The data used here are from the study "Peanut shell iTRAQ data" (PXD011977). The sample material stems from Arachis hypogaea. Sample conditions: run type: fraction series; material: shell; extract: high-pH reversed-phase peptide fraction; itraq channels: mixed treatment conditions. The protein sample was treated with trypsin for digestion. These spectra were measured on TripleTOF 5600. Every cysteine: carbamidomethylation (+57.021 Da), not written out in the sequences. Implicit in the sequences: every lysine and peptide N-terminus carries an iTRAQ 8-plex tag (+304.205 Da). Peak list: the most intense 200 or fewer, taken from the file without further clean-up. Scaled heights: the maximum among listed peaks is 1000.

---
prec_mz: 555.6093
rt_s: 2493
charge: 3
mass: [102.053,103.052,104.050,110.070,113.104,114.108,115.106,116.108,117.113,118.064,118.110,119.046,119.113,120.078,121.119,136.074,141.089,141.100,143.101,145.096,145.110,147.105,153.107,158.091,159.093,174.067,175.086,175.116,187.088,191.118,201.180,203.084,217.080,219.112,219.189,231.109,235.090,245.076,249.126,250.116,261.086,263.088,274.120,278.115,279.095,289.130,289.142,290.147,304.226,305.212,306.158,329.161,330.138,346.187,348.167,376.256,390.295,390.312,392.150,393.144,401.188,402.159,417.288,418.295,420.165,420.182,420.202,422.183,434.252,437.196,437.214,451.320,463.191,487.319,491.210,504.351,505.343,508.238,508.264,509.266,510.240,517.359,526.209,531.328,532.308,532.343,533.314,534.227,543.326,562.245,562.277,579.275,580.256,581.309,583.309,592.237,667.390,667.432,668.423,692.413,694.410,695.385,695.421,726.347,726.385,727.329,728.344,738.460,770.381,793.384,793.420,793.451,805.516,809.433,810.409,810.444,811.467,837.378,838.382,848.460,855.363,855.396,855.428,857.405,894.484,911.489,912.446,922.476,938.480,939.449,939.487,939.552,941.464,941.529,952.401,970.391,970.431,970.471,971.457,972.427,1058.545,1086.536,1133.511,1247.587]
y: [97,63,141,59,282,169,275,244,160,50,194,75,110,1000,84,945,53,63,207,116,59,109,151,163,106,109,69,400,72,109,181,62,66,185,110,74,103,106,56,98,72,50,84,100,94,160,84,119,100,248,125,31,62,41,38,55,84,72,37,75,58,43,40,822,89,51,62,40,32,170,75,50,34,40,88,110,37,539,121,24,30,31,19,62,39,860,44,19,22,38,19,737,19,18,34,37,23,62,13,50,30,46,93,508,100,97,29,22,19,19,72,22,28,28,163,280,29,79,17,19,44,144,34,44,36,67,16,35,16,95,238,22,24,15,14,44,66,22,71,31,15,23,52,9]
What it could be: {"INYDEFAAMMR": "very strong, 99%"}
Formula: C66[13C]7H113N18[15N]O21S2; Monoisotopic mass: 1663.8005 Da; Precursor mass error: +3.3 ppm; Backbone bonds with an ion: 10 of 10; Residues whose order the peaks leave open: none
Matched peaks: 104.050 is imm M | 113.104 is reporter | 114.108 is reporter | 115.106 is reporter | 116.108 is reporter | 117.113 is reporter | 118.110 is reporter | 119.113 is reporter | 121.119 is reporter | 136.074 is imm Y | 158.091 is y1-NH3 | 175.116 is y1 | 191.118 is internal FA-CO | 203.084 is internal AM | 219.112 is internal FA | 245.076 is internal DE | 263.088 is internal MM | 278.115 is internal NY | 289.130 is y2-NH3 | 290.147 is y5 2+ | 305.212 is whole tag | 306.158 is y2 | 390.295 is a1 | 392.150 is internal DEF | 393.144 is internal NYD | 418.295 is b1 | 420.165 is y3-NH3 | 437.196 is y3 | 491.210 is y4-NH3 | 504.351 is a2 | 508.238 is y4 | 532.343 is b2 | 562.245 is y5-NH3 | 579.275 is y5 | 726.347 is y6 | 793.420 is b4-NH3 | 810.444 is b4 | 837.378 is y7-H2O | 838.382 is y7-H2O iso1 | 855.396 is y7 | 939.487 is b5 | 952.401 is y8-H2O | 970.431 is y8 | 1058.545 is a6 | 1086.536 is b6